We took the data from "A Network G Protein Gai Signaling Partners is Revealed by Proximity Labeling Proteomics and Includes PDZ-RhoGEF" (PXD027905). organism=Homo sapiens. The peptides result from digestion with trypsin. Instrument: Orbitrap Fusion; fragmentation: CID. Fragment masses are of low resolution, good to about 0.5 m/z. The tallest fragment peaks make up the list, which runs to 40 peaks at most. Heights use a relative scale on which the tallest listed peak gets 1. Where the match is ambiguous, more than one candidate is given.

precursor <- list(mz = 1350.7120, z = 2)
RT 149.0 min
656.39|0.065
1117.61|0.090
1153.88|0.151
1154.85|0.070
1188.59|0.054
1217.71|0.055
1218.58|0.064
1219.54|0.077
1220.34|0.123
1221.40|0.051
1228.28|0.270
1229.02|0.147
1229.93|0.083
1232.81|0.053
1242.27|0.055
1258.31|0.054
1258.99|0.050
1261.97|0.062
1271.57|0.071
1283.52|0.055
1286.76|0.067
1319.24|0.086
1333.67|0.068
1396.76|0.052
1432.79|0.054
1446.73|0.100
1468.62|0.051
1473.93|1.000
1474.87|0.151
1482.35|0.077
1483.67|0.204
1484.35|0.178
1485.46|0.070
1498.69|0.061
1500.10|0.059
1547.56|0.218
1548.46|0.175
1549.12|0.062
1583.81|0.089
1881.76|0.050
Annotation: y7 1117.61; y8 1232.81; y10 1432.79; b4 656.39; b11 1468.62; b12 1583.81
Best candidate: [+229.1629]-TIPDYTSFNTVDEWLEAIK[+229.1629]
Certainty: fairly confident
Modifications: a TMT 6/10/11-plex tag on the N-terminus and a TMT 6/10/11-plex tag on K19 | Elemental formula: C119[13C]8H192N24[15N]2O38 | Calculated monoisotopic mass: 2699.4100 Da | Share of listed intensity explained: 9% | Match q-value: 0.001 | Protein match: Ephrin type-B receptor 2 (EPHB2, P29323) | Order not shown by the fragments: T1-D4, Y5-N9, T10-V11, E13-K19